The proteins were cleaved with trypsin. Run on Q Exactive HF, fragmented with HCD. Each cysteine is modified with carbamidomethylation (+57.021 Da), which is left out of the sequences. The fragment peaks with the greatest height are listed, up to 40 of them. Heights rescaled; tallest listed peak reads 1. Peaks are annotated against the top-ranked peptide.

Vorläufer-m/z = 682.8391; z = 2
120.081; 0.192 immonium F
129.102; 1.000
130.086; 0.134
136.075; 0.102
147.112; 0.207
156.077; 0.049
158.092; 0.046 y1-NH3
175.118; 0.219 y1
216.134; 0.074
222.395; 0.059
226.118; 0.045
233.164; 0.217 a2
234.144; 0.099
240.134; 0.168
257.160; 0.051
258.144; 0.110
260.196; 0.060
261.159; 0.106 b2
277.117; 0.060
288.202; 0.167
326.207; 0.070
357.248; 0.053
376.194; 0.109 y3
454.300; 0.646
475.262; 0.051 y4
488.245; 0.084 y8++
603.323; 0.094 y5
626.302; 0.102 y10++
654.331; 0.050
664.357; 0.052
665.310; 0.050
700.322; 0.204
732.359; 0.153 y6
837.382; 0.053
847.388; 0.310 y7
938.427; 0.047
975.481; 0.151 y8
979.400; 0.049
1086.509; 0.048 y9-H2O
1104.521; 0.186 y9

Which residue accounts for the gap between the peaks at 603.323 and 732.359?
The difference is 129.036, which corresponds to glutamate (E), residue mass 129.043.

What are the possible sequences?
IFEKDEQVSNR, 99%

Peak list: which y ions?
y1, y3, y4, y5, y6, y7, y8, y9 and y10.

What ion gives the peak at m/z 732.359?
The ion y6 accounts for m/z 732.359: the last 6 residues (EQVSNR), charge 1+.

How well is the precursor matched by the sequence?
-7.0 ppm, based on a calculated m/z of 682.8439.

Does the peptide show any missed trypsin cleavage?
Yes: after K4 (1 in all).